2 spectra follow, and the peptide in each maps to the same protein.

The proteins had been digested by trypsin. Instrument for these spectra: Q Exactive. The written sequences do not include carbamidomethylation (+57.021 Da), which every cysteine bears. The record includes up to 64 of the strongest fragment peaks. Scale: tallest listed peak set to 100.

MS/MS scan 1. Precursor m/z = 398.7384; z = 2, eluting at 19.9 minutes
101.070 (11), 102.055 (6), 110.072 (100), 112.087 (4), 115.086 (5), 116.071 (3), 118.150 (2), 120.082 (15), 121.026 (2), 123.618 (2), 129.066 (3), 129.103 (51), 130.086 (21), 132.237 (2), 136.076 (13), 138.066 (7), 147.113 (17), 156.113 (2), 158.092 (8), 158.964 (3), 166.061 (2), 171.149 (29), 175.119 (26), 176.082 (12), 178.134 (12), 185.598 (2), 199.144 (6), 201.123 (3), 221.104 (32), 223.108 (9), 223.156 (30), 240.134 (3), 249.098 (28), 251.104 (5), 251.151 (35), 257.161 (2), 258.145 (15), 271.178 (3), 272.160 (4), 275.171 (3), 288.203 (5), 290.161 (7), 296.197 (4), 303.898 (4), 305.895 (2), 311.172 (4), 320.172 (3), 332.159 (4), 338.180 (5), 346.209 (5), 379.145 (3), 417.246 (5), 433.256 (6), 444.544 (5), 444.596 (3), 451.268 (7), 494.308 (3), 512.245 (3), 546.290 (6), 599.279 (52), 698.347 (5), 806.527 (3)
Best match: HLSLAQK, 0.99
Interpreted peaks: 147.113 is y1; 275.171 is y2; 346.209 is y3; 251.151 is b2; 338.180 is b3; 451.268 is b4; 129.103 is y1-18; 130.086 is y1-17; 257.161 is y2-18; 258.145 is y2-17; 320.172 is b3-18; 433.256 is b4-18; 223.156 is a2; 272.160 is internal SLA; 101.070 is immonium Q; 110.072 is immonium H

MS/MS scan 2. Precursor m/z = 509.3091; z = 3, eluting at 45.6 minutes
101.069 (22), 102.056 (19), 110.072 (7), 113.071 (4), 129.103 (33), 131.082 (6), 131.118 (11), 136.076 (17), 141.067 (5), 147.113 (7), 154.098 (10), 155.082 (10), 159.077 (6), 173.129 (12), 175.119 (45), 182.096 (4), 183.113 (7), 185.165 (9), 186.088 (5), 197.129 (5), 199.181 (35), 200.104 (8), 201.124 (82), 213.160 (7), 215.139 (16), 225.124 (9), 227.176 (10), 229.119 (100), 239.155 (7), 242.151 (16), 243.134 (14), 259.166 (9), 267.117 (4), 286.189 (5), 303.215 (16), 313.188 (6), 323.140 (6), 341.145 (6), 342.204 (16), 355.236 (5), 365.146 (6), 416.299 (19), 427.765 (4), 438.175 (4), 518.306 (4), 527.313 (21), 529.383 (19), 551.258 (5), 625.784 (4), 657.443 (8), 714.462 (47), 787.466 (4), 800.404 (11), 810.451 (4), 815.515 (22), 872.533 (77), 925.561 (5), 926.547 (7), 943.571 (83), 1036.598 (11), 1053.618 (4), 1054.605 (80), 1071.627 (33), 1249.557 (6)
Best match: VELIQAGTGQLLKR, 0.99
Interpreted peaks: 175.119 is y1; 303.215 is y2; 416.299 is y3; 529.383 is y4; 657.443 is y5; 714.462 is y6; 815.515 is y7; 872.533 is y8; 943.571 is y9; 1071.627 is y10; 229.119 is b2; 342.204 is b3; 286.189 is y2-17; 427.765 is y8-18(2+); 925.561 is y9-18; 926.547 is y9-17; 1053.618 is y10-18; 1054.605 is y10-17; 527.313 is y10-18(2+); 201.124 is a2; 131.082 is internal GT-28; 141.067 is internal GT-18; 159.077 is internal GT; 186.088 is internal GQ; 199.181 is internal LI-28; 200.104 is internal QA; 215.139 is internal EL-28; 225.124 is internal EL-18; 227.176 is internal LI; 242.151 is internal IQ; 243.134 is internal EL; 313.188 is internal IQA; 355.236 is internal LIQ; 102.056 is immonium E

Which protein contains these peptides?
ABC transporter, solute-binding protein (FUT82_08720, A0A0B7GSH4, Treponema phagedenis).

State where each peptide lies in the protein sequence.
VELIQAGTGQLLKR (57-70), HLSLAQK (261-267).

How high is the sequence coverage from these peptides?
Coverage: 21 of 336 residues, 6%.